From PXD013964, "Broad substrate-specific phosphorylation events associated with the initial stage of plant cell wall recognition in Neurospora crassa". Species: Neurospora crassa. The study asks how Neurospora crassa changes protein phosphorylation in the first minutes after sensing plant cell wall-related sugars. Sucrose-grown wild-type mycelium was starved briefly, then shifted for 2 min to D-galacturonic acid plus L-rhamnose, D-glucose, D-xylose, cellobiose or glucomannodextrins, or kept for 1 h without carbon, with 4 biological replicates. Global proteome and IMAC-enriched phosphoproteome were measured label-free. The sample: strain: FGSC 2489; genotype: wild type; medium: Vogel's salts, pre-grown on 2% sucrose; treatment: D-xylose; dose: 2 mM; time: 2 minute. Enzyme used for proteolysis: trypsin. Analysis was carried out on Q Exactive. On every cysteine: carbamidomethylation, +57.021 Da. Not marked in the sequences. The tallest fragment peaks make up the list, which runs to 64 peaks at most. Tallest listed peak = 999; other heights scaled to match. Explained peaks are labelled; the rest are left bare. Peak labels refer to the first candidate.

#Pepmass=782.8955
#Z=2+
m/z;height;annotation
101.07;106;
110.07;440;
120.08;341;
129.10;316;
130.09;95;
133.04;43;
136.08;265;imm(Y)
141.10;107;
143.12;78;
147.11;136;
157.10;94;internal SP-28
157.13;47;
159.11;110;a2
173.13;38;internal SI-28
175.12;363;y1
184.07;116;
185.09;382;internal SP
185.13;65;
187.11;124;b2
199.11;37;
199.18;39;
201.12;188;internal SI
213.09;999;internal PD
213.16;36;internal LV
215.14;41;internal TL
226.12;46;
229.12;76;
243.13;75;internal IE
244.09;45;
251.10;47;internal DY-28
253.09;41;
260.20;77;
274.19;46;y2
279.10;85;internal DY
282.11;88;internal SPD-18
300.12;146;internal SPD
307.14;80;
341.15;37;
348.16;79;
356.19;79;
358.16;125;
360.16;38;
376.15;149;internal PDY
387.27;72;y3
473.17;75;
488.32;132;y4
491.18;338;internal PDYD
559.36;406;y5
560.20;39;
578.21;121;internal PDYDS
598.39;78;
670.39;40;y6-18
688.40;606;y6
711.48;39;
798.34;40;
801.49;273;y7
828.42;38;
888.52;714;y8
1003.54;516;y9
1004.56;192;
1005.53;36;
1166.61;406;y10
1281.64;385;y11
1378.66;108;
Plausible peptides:
1. VSPDYDSIEATLVR: 99%
Modified residues: none | Chemical formula: C68H109N17O25 | Mass error: -1.0 ppm | Intensity explained: 69% | Backbone bonds with an ion: 12 of 13 | Organism: Neurospora crassa | Neutral mass: 1563.776 Da | Residues whose order the peaks leave open: V1-S2